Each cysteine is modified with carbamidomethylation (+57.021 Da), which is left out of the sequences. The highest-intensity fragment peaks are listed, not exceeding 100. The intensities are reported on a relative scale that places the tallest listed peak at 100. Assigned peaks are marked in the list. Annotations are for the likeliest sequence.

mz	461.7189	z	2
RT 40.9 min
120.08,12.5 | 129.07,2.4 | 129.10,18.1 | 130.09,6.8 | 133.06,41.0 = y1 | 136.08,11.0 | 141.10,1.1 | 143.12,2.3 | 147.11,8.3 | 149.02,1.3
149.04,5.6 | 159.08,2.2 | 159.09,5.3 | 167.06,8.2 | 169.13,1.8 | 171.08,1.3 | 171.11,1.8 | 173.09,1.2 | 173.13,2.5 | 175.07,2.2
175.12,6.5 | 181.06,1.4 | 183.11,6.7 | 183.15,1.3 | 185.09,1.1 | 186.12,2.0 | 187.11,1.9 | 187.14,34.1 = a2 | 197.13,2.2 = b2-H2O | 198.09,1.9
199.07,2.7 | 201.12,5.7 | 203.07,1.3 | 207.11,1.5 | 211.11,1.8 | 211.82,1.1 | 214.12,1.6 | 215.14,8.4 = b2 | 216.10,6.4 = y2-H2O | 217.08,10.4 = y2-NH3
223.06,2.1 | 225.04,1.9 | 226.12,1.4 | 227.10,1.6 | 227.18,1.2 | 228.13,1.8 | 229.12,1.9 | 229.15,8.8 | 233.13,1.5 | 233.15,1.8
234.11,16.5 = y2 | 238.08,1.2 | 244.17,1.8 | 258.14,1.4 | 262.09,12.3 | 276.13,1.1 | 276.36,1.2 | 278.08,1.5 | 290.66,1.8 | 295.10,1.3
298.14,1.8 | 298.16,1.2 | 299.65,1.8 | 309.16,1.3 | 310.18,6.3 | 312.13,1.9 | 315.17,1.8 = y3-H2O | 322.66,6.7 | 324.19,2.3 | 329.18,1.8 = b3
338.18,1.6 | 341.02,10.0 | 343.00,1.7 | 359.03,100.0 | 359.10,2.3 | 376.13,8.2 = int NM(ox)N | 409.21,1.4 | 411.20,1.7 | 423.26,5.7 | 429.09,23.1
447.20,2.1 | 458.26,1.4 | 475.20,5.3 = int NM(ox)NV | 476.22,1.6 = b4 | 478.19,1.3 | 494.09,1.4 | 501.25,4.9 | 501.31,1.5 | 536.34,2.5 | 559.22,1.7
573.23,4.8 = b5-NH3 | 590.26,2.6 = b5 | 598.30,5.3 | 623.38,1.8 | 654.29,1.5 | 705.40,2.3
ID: TLNM(ox)NVTN
Estimated probability: 99%
Competing matches: none
Mods: oxidation on M4 | Elemental formula: C36H63N11O15S | Theoretical neutral mass: 921.4226 Da | Error: +0.7 ppm | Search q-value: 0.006 | Source protein: Dolichyl-diphosphooligosaccharide--protein glycosyltransferase subunit 1 (OST1, P41543) | Residues: 469-476 | Measured neutral mass: 921.423 Da | Stretches of unproven order: T1-L2

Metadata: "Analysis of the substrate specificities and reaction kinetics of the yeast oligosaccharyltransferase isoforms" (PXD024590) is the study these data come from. The sample originates from Saccharomyces cerevisiae. Digest: trypsin. These are HCD spectra acquired on Q Exactive.